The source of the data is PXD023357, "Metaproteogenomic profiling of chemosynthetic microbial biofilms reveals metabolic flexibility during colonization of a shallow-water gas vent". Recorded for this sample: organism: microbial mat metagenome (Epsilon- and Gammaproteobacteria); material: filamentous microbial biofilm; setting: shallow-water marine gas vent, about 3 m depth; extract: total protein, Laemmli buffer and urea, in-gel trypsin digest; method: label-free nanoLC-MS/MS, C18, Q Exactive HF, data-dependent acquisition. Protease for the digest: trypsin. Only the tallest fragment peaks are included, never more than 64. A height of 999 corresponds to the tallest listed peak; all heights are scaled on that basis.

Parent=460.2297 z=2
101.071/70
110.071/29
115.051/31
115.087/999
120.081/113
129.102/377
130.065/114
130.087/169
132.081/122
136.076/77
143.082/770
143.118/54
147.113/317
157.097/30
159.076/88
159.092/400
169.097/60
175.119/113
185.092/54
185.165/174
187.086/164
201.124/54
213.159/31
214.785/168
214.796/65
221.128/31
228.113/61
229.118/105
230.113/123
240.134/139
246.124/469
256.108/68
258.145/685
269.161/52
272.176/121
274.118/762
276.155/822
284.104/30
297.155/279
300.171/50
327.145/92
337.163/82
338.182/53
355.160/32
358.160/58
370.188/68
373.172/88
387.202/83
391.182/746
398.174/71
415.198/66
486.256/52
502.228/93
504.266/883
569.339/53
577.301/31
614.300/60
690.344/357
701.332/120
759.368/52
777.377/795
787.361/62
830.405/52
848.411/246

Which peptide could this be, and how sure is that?
AASWIDEK (near certain, 99%)

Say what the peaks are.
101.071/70 [n/a]
110.071/29 [n/a]
115.051/31 [n/a]
115.087/999 [a2]
120.081/113 [n/a]
129.102/377 [y1-H2O]
130.065/114 [n/a]
130.087/169 [y1-NH3]
132.081/122 [n/a]
136.076/77 [n/a]
143.082/770 [b2]
143.118/54 [n/a]
147.113/317 [y1]
157.097/30 [n/a]
159.076/88 [int(AS)]
159.092/400 [Imm-W]
169.097/60 [n/a]
175.119/113 [n/a]
185.092/54 [n/a]
185.165/174 [n/a]
187.086/164 [n/a]
201.124/54 [int(ID-CO)]
213.159/31 [n/a]
214.785/168 [n/a]
214.796/65 [n/a]
221.128/31 [n/a]
228.113/61 [n/a]
229.118/105 [int(ID)]
230.113/123 [b3]
240.134/139 [n/a]
246.124/469 [int(SW-CO)]
256.108/68 [int(SW-H2O)]
258.145/685 [y2-H2O]
269.161/52 [n/a]
272.176/121 [int(WI-CO)]
274.118/762 [int(SW)]
276.155/822 [y2]
284.104/30 [n/a]
297.155/279 [n/a]
300.171/50 [int(WI)]
327.145/92 [n/a]
337.163/82 [y5-NH3^2+]
338.182/53 [n/a]
355.160/32 [n/a]
358.160/58 [int(IDE)]
370.188/68 [n/a]
373.172/88 [y3-H2O]
387.202/83 [int(SWI)]
391.182/746 [y3]
398.174/71 [n/a]
415.198/66 [int(WID)]
486.256/52 [y4-H2O]
502.228/93 [int(SWID)]
504.266/883 [y4]
569.339/53 [n/a]
577.301/31 [n/a]
614.300/60 [n/a]
690.344/357 [y5]
701.332/120 [n/a]
759.368/52 [y6-H2O]
777.377/795 [y6]
787.361/62 [n/a]
830.405/52 [y7-H2O]
848.411/246 [y7]

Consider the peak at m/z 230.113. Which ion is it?
m/z 230.113 is assigned as b3, that is, the first 3 residues (AAS), charge 1+.